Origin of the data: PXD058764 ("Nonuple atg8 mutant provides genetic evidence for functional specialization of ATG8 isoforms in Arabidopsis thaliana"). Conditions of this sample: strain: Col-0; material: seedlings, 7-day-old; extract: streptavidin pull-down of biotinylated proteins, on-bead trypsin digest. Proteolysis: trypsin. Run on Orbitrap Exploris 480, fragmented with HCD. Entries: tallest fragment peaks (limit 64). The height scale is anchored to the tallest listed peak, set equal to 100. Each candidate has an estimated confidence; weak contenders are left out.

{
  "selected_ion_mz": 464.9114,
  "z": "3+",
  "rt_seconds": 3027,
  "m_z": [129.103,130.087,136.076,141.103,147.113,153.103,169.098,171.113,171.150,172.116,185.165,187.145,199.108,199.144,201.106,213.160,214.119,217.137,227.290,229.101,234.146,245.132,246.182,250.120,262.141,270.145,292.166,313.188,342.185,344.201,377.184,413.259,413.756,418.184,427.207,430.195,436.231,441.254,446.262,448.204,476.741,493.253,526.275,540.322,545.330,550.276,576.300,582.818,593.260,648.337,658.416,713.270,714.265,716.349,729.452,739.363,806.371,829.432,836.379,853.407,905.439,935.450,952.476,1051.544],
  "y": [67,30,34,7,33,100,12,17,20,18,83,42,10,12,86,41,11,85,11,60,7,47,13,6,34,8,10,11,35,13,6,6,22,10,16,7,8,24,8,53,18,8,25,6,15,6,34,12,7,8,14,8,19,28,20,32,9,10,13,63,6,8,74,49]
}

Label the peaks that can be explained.
y1-18 = 129.10, y1-17 = 130.09, Imm-Y = 136.08, y1 = 147.11, int VV-28 = 171.15, int IV-28 = 185.17, int VV = 199.14, a2 = 201.11, int IV = 213.16, int VN = 214.12, int MI-28 = 217.14, b2 = 229.10, int MI = 245.13, y2 = 262.14, int YK = 292.17, int VVN = 313.19, b3 = 342.19, int MIV = 344.20, int VNY = 377.18, a4 = 413.26, y7(2+) = 427.21, y4-18 = 430.20, b4 = 441.25, y4 = 448.20, y8(2+) = 476.74, y9(2+) = 526.28, b5 = 540.32, y5 = 576.30, y10(2+) = 582.82, y11(2+) = 648.34, y6 = 739.36, y7-17 = 836.38, y7 = 853.41, y8-17 = 935.45, y8 = 952.48, y9 = 1051.54

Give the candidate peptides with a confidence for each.
PMIVVNYKGEDK, probability 99%

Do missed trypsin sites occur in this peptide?
1, on the C-terminal side of K8.

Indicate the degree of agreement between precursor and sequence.
Since the calculated m/z is 464.9112, the error works out to +0.3 ppm.

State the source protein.
Heat shock 70 kDa protein 3 (HSP70-3, O65719), residues 105 to 116.